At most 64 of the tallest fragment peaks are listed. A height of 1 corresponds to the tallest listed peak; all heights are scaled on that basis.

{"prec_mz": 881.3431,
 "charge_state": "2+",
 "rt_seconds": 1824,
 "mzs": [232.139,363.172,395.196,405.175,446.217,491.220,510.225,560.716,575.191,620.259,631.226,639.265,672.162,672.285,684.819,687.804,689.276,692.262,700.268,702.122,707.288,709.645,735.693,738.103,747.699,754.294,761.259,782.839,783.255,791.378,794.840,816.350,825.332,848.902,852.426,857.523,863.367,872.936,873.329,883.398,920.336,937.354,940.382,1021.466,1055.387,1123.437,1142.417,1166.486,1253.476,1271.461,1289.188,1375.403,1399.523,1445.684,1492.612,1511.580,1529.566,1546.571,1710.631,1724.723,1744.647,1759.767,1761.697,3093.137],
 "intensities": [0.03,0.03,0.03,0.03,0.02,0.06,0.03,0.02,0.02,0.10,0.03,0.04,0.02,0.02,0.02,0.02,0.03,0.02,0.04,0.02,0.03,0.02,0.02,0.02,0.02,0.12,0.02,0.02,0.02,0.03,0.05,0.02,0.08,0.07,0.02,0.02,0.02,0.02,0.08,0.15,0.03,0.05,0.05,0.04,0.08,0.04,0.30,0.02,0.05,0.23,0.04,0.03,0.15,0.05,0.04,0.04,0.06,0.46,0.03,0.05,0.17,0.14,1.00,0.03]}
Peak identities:
y2 232.139
y3 395.196
y4 510.225
y5 639.265
y6 754.294
y7 825.332
y8 940.382
y9 1055.387
y10 1142.417
y11 1271.461
y12 1399.523
y12++ 700.268
y13 1546.571
b3 363.172
b4 491.220
b5 620.259
b6 707.288
b8 937.354
b10 1123.437
y11-H2O 1253.476
y13-NH3 1529.566
b6-H2O 689.276
b8-NH3 920.336
internal FQE 405.175
Sequences that fit:
  SQFQESDDADEDYGR	99%
Molecular formula: C71H100N20O33
Error: -2.6 ppm
Cleavages seen: 12 of 14
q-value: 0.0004
Protein match: Nuclear ubiquitous casein and cyclin-dependent kinase substrate 1 (NUCKS1, Q9H1E3)
Protein positions: 14-28
Protein's organism: Homo sapiens
Measured neutral mass: 1760.672 Da
Order taken from the database: S1-Q2, G14-R15

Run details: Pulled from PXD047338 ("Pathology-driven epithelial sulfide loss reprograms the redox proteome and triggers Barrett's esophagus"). Sample organism: Homo sapiens. The sample: material: esophageal biopsy. Peptides were produced with trypsin as the protease. For these measurements the instrument was timsTOF Pro 2.